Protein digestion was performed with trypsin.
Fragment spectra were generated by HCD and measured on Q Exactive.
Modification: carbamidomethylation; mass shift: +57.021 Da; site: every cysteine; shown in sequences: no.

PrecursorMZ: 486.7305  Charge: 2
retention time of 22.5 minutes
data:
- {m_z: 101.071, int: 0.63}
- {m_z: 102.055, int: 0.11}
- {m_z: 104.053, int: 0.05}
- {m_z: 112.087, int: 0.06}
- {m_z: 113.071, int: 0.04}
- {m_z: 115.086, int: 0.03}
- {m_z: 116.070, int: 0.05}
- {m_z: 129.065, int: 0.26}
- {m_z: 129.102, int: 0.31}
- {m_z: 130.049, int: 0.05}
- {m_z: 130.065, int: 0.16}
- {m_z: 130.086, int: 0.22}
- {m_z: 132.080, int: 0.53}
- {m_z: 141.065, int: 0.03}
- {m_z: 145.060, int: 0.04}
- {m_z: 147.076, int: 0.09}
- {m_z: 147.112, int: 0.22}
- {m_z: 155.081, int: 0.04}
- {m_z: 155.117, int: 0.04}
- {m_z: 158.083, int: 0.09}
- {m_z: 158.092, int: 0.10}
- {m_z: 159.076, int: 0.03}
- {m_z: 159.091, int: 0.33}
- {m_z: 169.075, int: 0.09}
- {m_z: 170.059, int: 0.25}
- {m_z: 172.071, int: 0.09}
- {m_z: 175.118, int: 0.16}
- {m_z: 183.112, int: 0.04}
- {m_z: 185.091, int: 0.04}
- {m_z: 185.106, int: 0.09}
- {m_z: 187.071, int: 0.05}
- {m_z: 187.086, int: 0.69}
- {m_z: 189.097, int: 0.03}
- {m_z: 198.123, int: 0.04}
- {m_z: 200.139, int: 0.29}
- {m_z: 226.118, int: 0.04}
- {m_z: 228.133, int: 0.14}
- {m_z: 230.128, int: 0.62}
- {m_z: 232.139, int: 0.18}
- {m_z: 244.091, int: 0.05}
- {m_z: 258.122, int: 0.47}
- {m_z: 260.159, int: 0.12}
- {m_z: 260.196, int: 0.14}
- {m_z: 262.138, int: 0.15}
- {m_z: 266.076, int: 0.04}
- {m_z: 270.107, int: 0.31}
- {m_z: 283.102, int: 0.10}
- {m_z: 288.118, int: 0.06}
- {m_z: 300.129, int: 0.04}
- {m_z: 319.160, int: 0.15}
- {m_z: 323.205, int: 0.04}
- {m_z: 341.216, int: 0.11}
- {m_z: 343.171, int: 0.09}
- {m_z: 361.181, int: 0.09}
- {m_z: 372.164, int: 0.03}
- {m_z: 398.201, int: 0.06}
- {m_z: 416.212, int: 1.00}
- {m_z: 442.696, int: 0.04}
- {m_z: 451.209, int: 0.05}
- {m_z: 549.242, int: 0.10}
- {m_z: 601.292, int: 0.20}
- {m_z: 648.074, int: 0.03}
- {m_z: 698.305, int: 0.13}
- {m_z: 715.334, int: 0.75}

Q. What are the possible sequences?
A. AWNGQPGDK
Reliability: high

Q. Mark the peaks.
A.
Q immonium 101.071
y1-H2O 129.102
y1-NH3 130.086
y1 147.112
internal PG 155.081
W immonium 159.091
internal NG 172.071
internal QP-CO 198.123
internal QP 226.118
a2 230.128
b2 258.122
y2 262.138
internal PGD 270.107
internal NGQ 300.129
y3 319.160
b3 372.164
y4-H2O 398.201
y4 416.212
y8-NH3(2+) 442.696
y8(2+) 451.209
y6 601.292
y7-NH3 698.305
y7 715.334

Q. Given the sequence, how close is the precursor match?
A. The theoretical value, m/z 486.7303, yields a relative error of +0.4 ppm.

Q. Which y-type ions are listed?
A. y1, y2, y3, y4, y6, y7 and y8.

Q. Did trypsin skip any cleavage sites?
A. No.

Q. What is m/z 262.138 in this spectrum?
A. The ion at m/z 262.138 is y2, corresponding to the last 2 residues (DK), charge 1+.